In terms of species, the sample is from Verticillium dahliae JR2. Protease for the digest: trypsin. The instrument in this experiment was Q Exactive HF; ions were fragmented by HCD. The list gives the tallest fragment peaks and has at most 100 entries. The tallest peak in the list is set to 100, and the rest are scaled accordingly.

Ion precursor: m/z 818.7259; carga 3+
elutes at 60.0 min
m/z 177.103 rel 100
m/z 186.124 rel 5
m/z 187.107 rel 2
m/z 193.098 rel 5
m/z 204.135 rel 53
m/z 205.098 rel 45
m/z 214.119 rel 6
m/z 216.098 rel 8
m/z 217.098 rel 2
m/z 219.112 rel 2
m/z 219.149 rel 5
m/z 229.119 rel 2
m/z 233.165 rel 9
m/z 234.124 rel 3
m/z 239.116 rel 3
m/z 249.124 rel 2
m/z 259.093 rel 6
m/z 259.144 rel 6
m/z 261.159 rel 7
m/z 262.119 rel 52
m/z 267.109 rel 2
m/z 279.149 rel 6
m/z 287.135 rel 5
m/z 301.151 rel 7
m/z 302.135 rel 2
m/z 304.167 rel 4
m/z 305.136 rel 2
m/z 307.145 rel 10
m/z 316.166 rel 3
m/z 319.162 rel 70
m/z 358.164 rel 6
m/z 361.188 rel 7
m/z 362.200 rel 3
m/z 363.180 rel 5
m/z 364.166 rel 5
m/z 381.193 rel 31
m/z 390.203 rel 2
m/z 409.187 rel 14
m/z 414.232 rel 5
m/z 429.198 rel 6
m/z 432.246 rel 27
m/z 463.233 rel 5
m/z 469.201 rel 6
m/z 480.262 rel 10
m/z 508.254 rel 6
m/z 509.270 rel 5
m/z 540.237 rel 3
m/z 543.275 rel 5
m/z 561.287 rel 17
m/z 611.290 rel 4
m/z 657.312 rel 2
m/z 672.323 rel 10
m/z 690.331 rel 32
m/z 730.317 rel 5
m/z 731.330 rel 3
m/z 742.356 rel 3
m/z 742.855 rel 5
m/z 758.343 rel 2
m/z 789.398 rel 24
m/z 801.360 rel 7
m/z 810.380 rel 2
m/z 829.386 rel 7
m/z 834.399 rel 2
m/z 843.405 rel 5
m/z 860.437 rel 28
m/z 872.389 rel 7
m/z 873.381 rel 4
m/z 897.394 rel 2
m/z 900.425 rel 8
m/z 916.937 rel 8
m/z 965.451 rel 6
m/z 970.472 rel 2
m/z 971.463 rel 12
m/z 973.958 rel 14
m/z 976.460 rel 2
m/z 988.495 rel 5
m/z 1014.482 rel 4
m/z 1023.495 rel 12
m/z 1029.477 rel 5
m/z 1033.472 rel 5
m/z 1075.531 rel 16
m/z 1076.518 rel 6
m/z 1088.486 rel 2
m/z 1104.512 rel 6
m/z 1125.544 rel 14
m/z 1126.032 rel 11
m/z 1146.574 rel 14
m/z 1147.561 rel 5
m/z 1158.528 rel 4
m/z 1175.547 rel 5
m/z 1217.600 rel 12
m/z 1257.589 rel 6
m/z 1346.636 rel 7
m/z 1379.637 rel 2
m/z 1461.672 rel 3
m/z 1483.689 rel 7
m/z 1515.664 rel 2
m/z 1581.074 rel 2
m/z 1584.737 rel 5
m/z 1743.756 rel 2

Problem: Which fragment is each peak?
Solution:
- 177.103: a2
- 186.124: y2-H2O
- 187.107: y2-NH3
- 204.135: y2
- 205.098: b2
- 214.119: internal-VN
- 216.098: internal-SQ
- 229.119: internal-VE
- 234.124: a3
- 239.116: internal-TH
- 249.124: internal-FT
- 259.093: internal-EE
- 262.119: b3
- 267.109: internal-HE
- 287.135: internal-ASQ
- 301.151: y3-H2O
- 302.135: y3-NH3
- 304.167: internal-GFV
- 319.162: y3
- 358.164: internal-VEE
- 361.188: internal-FVN
- 381.193: a4
- 409.187: b4
- 414.232: y4-H2O
- 429.198: internal-AVEE
- 432.246: y4
- 480.262: a5
- 508.254: b5
- 543.275: y5-H2O
- 561.287: y5
- 672.323: y6-H2O
- 690.331: y6
- 742.356: y14++
- 789.398: y7
- 834.399: y16-H2O++
- 843.405: y16++
- 860.437: y8
- 916.937: y17++
- 965.451: y18-NH3++
- 971.463: b9
- 973.958: y18++
- 988.495: y9
- 1014.482: y19-H2O++
- 1023.495: y19++
- 1075.531: y10
- 1125.544: y21++
- 1126.032: b21++
- 1146.574: y11
- 1217.600: y12
- 1346.636: y13
- 1379.637: b13
- 1483.689: y14
- 1584.737: y15

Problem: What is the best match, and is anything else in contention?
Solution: GFGFVNFTTHEAASQAVEELN[+0.9840]GK
Probability correct: 99%
Alternatives: none

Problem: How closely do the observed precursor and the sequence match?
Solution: The m/z should be 818.7239 in theory, so the error is +2.4 ppm.

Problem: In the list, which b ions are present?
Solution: b2, b3, b4, b5, b9, b13 and b21.

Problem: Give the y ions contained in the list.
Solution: y2, y3, y4, y5, y6, y7, y8, y9, y10, y11, y12, y13, y14, y15, y16, y17, y18, y19 and y21.